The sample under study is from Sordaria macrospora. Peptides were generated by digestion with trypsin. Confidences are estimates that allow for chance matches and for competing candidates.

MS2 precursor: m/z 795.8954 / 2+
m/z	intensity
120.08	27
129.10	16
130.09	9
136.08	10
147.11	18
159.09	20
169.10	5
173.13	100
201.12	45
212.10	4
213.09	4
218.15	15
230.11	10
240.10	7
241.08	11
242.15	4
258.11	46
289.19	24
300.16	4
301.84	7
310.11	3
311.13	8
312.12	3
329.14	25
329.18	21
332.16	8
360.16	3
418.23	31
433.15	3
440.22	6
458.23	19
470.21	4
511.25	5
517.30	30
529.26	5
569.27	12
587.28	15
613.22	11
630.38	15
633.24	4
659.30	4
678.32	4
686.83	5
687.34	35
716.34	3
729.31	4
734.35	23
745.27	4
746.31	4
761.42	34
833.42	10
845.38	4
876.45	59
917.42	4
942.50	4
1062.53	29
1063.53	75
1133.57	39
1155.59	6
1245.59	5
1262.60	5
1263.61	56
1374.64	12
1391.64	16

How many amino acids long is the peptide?
Peptide length = 14 residues.

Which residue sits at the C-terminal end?
It is lysine (K).

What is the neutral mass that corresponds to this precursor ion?
Computed: 1589.776 Da. Method: (m/z − 1.00728) × 2.

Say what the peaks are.
147.11 -> y1; 218.15 -> y2; 289.19 -> y3; 418.23 -> y4; 517.30 -> y5; 630.38 -> y6; 761.42 -> y7; 876.45 -> y8; 1062.53 -> y9; 1133.57 -> y10; 201.12 -> b2; 329.18 -> b3; 458.23 -> b4; 529.26 -> b5; 129.10 -> y1-18; 130.09 -> y1-17; 1245.59 -> y11-17; 686.83 -> y12-18^2; 440.22 -> b4-18; 511.25 -> b5-18; 173.13 -> a2; 230.11 -> internal QE-28; 240.10 -> internal QE-18; 242.15 -> internal IQ; 258.11 -> internal QE; 300.16 -> internal VEA; 311.13 -> internal QEA-18; 329.14 -> internal QEA; 360.16 -> internal DMI; 433.15 -> internal WDM; 159.09 -> imm(W)

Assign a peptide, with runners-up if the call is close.
SIQEAWDMIVEAAK
How sure: 99%

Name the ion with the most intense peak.
Identity of m/z 173.13: a2 - the first 2 residues (SI), charge 1+, minus CO.